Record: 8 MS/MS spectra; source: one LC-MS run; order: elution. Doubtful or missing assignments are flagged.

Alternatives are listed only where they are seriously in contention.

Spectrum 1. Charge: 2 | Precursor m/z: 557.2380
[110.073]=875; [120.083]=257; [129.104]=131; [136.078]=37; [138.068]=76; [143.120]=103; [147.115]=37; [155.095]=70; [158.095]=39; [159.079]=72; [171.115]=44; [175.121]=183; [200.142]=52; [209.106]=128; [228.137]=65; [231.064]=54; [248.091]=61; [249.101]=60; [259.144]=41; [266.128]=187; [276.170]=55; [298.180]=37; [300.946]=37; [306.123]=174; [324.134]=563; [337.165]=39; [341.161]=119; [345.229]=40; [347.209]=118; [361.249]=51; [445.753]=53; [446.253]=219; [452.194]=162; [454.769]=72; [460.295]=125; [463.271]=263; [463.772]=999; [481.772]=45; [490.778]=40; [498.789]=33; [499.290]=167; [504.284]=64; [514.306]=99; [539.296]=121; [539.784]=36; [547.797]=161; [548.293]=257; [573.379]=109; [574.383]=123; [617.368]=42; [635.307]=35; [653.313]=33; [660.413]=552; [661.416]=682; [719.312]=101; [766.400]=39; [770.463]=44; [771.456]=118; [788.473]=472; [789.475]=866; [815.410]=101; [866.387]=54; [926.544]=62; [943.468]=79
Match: unknown

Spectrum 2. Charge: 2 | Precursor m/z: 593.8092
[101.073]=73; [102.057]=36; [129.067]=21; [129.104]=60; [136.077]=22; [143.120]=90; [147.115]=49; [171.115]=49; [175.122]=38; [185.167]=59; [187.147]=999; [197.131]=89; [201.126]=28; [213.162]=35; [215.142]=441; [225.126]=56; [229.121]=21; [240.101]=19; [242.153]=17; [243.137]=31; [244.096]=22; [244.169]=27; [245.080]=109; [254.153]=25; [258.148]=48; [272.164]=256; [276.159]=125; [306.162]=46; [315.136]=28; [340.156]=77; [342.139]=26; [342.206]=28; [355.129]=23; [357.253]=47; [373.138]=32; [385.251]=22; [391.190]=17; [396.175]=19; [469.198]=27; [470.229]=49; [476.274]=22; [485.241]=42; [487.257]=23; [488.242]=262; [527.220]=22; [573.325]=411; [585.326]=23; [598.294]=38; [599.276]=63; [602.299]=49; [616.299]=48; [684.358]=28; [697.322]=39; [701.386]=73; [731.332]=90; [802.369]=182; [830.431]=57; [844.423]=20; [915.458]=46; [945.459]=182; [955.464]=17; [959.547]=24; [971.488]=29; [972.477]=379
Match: TLGLADQPN(deam)EK (almost certain, 99%)
Theoretical neutral mass: 1185.5877 Da
Cleavages seen: 9 of 10
Order not shown by the fragments: T1-L2
Peak annotations: imm Q at 101.073, imm E at 102.057, y1-H2O at 129.104, int LG-CO at 143.120, y1 at 147.115, int LG at 171.115, a2 at 187.147, b2-H2O at 197.131, b2 at 215.142, int GLA at 242.153, int DQ at 244.096, a3 at 244.169, int N(deam)E at 245.080, b3-H2O at 254.153, y2-H2O at 258.148, b3 at 272.164, y2 at 276.159, int ADQ at 315.136, a4 at 357.253, b4 at 385.251, y3 at 391.190, y4-H2O at 470.229, y4 at 488.242, y5-H2O at 598.294, y5-NH3 at 599.276, y5 at 616.299, y6 at 731.332, y7 at 802.369, y8 at 915.458, y9 at 972.477

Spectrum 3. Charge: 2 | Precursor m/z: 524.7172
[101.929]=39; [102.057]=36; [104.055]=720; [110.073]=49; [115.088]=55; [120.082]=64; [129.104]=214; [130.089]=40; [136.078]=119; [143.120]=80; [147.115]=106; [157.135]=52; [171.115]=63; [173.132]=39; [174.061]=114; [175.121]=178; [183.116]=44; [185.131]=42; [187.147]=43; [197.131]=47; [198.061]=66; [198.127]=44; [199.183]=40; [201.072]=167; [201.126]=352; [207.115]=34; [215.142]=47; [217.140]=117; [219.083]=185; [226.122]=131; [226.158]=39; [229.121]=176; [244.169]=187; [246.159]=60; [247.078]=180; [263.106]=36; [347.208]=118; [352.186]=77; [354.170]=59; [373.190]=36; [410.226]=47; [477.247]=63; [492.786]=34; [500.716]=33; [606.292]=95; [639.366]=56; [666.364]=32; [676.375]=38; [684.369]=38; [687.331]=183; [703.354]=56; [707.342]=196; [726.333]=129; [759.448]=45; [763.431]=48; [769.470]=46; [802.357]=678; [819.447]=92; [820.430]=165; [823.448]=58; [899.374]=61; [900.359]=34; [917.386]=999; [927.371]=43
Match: MDDN(-nh3)GWTAR (more likely than not, 70%)
Peak annotations: imm M at 104.055, y1 at 175.121, a2 at 219.083, y2 at 246.159, b2 at 247.078, y3 at 347.208, y6 at 687.331, y7 at 802.357, y8-H2O at 899.374, y8-NH3 at 900.359, y8 at 917.386

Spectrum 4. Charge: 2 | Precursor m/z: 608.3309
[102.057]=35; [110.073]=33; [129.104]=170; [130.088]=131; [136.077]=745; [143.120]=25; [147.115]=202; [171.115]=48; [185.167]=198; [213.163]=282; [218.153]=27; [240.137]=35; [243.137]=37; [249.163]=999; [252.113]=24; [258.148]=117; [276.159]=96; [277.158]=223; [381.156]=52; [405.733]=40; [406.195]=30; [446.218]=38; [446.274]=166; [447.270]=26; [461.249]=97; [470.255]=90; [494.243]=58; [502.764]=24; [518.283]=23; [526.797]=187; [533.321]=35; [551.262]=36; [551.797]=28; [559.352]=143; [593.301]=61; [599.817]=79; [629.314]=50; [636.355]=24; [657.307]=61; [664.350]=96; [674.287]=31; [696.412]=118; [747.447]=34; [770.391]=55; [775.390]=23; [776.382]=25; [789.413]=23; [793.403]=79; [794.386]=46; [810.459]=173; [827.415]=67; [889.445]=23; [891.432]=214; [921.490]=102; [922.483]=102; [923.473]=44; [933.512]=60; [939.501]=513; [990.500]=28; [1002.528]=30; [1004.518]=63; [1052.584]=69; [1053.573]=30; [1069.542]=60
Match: YIENHLGIEK (almost certain, 99%)
Theoretical neutral mass: 1214.6295 Da
Cleavages seen: 9 of 9
Cleavage: one end was not made by the enzyme
Order not shown by the fragments: none
Peak annotations: imm E at 102.057, imm H at 110.073, y1-H2O at 129.104, y1-NH3 at 130.088, imm Y at 136.077, int LG-CO at 143.120, y1 at 147.115, int LG at 171.115, int IE at 243.137, a2 at 249.163, int NH at 252.113, y2-H2O at 258.148, y2 at 276.159, b2 at 277.158, int ENH at 381.156, y7++ at 405.733, y8-H2O++ at 461.249, y8++ at 470.255, int IENH at 494.243, y9-NH3++ at 518.283, y9++ at 526.797, y5 at 559.352, precursor-NH3++ at 599.817, a5 at 629.314, b5 at 657.307, y6 at 696.412, b6 at 770.391, y7 at 810.459, b7 at 827.415, y8-H2O at 921.490, b8-H2O at 922.483, b8-NH3 at 923.473, y8 at 939.501, y9 at 1052.584, b9 at 1069.542

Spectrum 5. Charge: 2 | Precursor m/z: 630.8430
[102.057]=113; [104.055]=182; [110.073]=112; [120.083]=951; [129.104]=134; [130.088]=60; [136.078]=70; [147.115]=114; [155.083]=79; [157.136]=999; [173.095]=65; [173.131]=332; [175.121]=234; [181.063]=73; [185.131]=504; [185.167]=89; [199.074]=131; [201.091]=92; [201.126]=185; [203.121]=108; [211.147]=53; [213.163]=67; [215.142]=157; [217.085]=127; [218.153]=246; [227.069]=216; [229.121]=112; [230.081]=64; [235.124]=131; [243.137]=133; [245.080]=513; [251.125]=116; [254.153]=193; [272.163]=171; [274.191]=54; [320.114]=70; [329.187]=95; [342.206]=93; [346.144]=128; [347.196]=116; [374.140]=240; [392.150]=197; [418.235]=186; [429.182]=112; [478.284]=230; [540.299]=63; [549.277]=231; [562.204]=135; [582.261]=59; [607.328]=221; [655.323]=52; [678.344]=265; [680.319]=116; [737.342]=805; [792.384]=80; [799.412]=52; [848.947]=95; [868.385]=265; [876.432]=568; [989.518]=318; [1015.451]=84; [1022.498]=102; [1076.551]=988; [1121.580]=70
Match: ALSLD(-h2o)ATEGFVR (about even, 45%) or ALSLDAT(-h2o)EGFVR (about even, 40%)
Same sequence; the site is what is uncertain.
Peak annotations, assuming the first: imm E at 102.057, imm F at 120.083, int AT-H2O at 155.083, a2 at 157.136, int AT at 173.095, int LS-CO at 173.131, y1 at 175.121, b2 at 185.131, int LS at 201.126, b3-H2O at 254.153, b3 at 272.163, y2 at 274.191, y4 at 478.284, y5 at 607.328, y8 at 876.432, y9 at 989.518, y10 at 1076.551

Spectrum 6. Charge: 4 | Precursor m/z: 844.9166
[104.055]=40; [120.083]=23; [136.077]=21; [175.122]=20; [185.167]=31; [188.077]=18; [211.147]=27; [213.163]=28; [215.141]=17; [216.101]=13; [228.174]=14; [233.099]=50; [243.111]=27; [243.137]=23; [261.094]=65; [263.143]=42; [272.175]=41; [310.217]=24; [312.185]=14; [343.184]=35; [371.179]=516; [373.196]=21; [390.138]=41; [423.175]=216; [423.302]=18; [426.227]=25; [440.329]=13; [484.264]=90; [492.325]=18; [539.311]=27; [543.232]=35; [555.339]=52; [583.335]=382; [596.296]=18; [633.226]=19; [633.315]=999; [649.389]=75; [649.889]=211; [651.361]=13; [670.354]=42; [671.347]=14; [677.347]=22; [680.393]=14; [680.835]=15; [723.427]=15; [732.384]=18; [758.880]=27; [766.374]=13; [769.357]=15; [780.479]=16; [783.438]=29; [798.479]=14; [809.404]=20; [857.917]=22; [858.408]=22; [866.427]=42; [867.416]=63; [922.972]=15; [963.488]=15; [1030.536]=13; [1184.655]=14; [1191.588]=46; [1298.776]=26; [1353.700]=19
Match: MEELAVC(cam)HLYGN(deam)LLNTYGDNGNLLMLNHR selected as M+1 (about even, 60%) or MEELAVC(cam)HLYGNLLNTYGDNGNLLMLNHR selected as M+2 (less likely, 30%)
A deamidated peptide is hard to tell from a heavier isotope of the unmodified one.
Peak annotations, assuming the first: imm M at 104.055, imm Y at 136.077, y1 at 175.122, a2 at 233.099, b2 at 261.094, y2 at 312.185, b3 at 390.138, y3 at 426.227, y4 at 539.311, y5 at 670.354, y12++ at 677.347, y13++ at 758.880, y6 at 783.438, y14++ at 809.404, y15-NH3++ at 857.917, y15++ at 866.427, y16++ at 922.972

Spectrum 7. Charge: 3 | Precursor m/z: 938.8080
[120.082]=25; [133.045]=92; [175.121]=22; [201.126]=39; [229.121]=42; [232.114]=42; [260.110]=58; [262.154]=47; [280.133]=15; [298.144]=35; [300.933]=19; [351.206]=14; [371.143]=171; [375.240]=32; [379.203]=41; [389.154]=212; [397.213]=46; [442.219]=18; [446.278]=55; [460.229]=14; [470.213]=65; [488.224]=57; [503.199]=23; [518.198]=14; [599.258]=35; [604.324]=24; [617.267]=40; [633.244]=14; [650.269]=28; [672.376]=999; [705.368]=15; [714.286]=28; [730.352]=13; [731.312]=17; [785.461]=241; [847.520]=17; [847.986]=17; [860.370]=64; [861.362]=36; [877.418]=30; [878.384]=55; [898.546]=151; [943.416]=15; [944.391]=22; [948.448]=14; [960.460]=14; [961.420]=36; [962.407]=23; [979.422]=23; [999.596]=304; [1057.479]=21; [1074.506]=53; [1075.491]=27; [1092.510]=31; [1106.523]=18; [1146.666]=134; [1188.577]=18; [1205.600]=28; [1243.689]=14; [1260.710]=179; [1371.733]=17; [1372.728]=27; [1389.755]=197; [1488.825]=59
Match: TATYLVDPDIAFALDTGTAGDTPGMTAK selected as M+1 (about even, 60%)
Peak annotations: imm F at 120.082, y2-NH3 at 201.126, y6 at 604.324, y7 at 705.368, y9 at 877.418, y10 at 948.448, y22-NH3++ at 1074.506, y12 at 1106.523

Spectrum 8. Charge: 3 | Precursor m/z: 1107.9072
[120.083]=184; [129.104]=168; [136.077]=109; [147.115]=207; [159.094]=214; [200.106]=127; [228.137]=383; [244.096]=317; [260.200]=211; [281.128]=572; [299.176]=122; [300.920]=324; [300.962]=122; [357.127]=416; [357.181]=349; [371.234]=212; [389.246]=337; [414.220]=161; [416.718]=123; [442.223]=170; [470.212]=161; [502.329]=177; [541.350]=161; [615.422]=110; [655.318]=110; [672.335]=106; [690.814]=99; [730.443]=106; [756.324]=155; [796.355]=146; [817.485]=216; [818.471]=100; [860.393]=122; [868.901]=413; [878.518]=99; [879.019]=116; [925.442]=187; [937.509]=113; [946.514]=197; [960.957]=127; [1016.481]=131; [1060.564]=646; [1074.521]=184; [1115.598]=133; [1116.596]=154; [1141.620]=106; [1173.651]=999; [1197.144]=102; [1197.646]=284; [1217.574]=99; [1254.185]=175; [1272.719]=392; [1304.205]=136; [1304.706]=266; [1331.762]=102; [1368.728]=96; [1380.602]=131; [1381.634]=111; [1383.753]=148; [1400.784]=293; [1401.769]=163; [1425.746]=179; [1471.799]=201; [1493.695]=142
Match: LNWSEEEKSNYINELAQVINESDLIELK selected as M+1 (almost certain, 99%)
Theoretical neutral mass: 3319.6460 Da
Cleavages seen: 20 of 27
Order not shown by the fragments: L1-N2, S4-K8, S9-N10, N13-E14
Peak annotations: y1-H2O at 129.104, imm Y at 136.077, y1 at 147.115, imm W at 159.094, int AQ at 200.106, b2 at 228.137, int NE at 244.096, y2 at 260.200, int AQV at 299.176, int INE at 357.181, y3-H2O at 371.234, y3 at 389.246, b3 at 414.220, y4 at 502.329, y5 at 615.422, b11++ at 690.814, y6 at 730.443, y7 at 817.485, b14-NH3++ at 860.393, b14++ at 868.901, b15++ at 925.442, y8 at 946.514, b16++ at 960.957, b8 at 1016.481, y9 at 1060.564, b18++ at 1074.521, y10 at 1173.651, b10 at 1217.574, y11 at 1272.719, b11 at 1380.602, y12-NH3 at 1383.753, y12 at 1400.784, y13 at 1471.799, b12 at 1493.695

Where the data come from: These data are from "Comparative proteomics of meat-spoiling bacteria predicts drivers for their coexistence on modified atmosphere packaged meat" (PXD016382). Experimental condition: material: bacterial cells; medium: meat simulation medium; time: exponential growth phase. Enzyme: trypsin. Fragmentation: HCD; instrument: Q Exactive HF-X.